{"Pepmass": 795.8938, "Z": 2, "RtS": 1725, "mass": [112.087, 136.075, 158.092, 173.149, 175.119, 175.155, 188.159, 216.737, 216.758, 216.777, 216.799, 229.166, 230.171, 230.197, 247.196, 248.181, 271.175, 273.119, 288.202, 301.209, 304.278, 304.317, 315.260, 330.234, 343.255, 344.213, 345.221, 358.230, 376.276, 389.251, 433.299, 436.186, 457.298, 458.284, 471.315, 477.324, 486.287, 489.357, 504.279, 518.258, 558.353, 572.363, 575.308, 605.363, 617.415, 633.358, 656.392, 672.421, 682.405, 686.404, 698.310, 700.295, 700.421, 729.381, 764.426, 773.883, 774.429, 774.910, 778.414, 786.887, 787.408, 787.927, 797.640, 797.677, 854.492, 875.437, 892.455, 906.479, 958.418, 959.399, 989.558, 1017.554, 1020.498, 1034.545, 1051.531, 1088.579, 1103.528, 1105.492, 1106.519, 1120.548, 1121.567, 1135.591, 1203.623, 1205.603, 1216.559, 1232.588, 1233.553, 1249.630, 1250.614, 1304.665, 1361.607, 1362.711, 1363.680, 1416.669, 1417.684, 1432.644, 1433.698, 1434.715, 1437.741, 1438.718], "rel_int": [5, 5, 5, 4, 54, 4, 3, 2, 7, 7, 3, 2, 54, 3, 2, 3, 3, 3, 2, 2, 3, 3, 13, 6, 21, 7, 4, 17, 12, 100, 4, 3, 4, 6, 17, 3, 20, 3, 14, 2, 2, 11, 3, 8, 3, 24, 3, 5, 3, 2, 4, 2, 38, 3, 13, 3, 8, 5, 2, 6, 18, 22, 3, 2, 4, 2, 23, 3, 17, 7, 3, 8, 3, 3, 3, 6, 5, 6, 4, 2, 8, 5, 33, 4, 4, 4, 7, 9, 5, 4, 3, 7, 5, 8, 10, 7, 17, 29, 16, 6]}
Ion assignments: 175.119 [y1]; 698.310 [y6]; 958.418 [y8]; 1105.492 [y9]; 1233.553 [y10]; 358.230 [b1]; 486.287 [b2]; 633.358 [b3]; 1051.531 [b7]; 1416.669 [b10]; 158.092 [y1-NH3]; 273.119 [y2-NH3]; 436.186 [y3-NH3]; 1120.548 [b8-H2O]; 330.234 [a1]; 458.284 [a2]; 605.363 [a3]; 786.887 [parent-H2O++]; 112.087 [imm. R-NH3]; 136.075 [imm. Y]; 230.171 [intact tag]; 1417.684 [b10 iso1]
Possible sequences:
  [TMT6plex]-QQFPYGTSYDR (99%)
Mods: a TMT 6/10/11-plex tag on the N-terminus; Formula: C69[13C]4H104N17[15N]O22; Precursor error: +3.4 ppm; Intensity explained: 30%; Bond coverage: 6 of 10

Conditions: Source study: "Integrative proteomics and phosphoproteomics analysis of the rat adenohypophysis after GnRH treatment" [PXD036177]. Material from Rattus norvegicus was analysed. Sample conditions: material: adenohypophysis; multiplexed conditions: negative control and GnRH (gonadorelin) treated. Proteolysis: trypsin. Which instrument and fragmentation? Q Exactive HF and HCD.